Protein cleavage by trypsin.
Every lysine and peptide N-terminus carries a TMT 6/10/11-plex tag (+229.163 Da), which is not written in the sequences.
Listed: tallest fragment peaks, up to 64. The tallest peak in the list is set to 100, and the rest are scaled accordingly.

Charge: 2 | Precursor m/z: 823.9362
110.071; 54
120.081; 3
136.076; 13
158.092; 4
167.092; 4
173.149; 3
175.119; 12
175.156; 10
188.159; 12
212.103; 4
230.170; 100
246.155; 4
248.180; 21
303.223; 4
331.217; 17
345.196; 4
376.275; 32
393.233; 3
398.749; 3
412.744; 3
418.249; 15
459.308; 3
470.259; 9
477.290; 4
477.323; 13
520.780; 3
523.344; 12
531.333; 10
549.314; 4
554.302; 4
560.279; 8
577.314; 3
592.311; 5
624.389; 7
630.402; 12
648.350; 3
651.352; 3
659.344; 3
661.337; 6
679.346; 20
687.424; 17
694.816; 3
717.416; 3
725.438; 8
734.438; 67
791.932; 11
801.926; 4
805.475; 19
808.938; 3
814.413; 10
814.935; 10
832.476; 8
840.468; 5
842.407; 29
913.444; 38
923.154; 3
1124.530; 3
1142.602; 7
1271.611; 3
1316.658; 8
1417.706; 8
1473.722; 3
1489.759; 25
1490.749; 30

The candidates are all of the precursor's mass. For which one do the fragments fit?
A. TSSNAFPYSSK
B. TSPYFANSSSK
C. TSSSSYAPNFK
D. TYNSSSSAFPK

C, namely TSSSSYAPNFK. The counts of b and y ions that match are 6 for A, 5 for B, 14 for C and 5 for D.

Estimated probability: 90%
Peaks accounted for:
m/z 230.170: cleaved tag
m/z 734.438: y4
m/z 913.444: b7
m/z 376.275: y1
m/z 842.407: b6
m/z 679.346: b5
m/z 805.475: y5
m/z 331.217: b1
m/z 418.249: b2
m/z 136.076: immonium Y
m/z 523.344: y2
m/z 814.413: a6
m/z 814.935: precursor-H2O++
m/z 1316.658: y10
m/z 1142.602: y8
m/z 661.337: b5-H2O
m/z 592.311: b4
m/z 303.223: a1
m/z 212.103: int(PN)
m/z 477.290: a3
m/z 1124.530: b9
m/z 651.352: a5
m/z 1271.611: b10
m/z 120.081: immonium F
m/z 717.416: y4-NH3